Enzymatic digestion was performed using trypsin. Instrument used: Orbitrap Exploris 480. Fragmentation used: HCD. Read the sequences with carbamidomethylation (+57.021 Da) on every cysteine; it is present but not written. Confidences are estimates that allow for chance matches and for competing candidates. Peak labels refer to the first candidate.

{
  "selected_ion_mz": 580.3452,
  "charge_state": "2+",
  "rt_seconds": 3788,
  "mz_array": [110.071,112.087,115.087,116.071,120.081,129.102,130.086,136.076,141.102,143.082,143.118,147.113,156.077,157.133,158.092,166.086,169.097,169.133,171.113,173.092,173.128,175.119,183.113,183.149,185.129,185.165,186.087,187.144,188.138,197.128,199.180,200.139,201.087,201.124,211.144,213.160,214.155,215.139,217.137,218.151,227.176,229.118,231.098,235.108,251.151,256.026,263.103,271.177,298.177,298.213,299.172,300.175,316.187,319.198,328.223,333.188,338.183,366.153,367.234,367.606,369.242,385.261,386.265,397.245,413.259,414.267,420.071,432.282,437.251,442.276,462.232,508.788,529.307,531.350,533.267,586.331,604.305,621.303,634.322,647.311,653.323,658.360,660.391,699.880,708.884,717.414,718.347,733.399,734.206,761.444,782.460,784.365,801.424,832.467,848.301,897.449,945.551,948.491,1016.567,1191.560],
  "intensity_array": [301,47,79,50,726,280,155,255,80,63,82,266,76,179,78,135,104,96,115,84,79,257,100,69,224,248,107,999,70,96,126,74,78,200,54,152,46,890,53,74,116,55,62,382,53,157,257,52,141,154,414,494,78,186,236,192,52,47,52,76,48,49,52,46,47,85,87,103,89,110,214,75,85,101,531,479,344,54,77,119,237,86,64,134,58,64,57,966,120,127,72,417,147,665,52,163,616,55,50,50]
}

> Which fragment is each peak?
187.144 a2, 733.399 y7, 215.139 b2, 120.081 immonium F, 832.467 y8, 945.551 y9, 586.331 y6, 175.119 y1, 328.223 b3, 442.276 y4, 197.128 b2-H2O, 529.307 y5, 158.092 y1-NH3, 271.177 y2-NH3, 112.087 immonium R-NH3

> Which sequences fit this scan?
TIIVFGSGPIR, probability 99%
Another precursor seems to contribute: ALLLSHFPHIGETANLAAEASR, 4+, precursor 580.31. Ions: 185.129 b2, 298.213 b3, 333.188 y3, 462.232 y4, 533.267 y5, 604.305 y6, 782.460 b7, 1016.567 b9